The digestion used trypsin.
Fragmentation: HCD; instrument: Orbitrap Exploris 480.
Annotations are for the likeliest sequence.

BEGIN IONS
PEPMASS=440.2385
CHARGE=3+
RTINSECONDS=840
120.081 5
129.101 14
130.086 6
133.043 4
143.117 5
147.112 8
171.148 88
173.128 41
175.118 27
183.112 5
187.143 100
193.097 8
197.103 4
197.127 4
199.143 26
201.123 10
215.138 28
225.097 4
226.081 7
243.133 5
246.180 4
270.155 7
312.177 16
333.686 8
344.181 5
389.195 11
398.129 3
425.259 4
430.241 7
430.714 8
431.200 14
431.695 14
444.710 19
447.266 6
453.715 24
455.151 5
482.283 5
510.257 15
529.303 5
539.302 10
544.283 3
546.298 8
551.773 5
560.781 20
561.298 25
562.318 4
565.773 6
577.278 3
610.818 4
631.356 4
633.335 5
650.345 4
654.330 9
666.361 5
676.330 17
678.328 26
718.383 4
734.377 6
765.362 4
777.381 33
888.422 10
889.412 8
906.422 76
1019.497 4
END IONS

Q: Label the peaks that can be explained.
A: 175.118 (y1), 447.266 (y4), 676.330 (y6), 777.381 (y7), 389.195 (y7^2+), 906.422 (y8), 453.715 (y8^2+), 510.257 (y9^2+), 560.781 (y10^2+), 199.143 (b2), 430.241 (y4-NH3), 544.283 (y5-NH3), 444.710 (y8-H2O^2+), 551.773 (y10-H2O^2+), 171.148 (a2), 173.128 (internal VT-CO), 183.112 (internal VT-H2O), 187.143 (internal TI-CO), 197.127 (internal TI-H2O), 201.123 (internal VT), 215.138 (internal TI), 243.133 (internal IE), 344.181 (internal TIE)

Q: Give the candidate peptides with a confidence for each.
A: VVTIETDNGSKR
Est. probability: 99%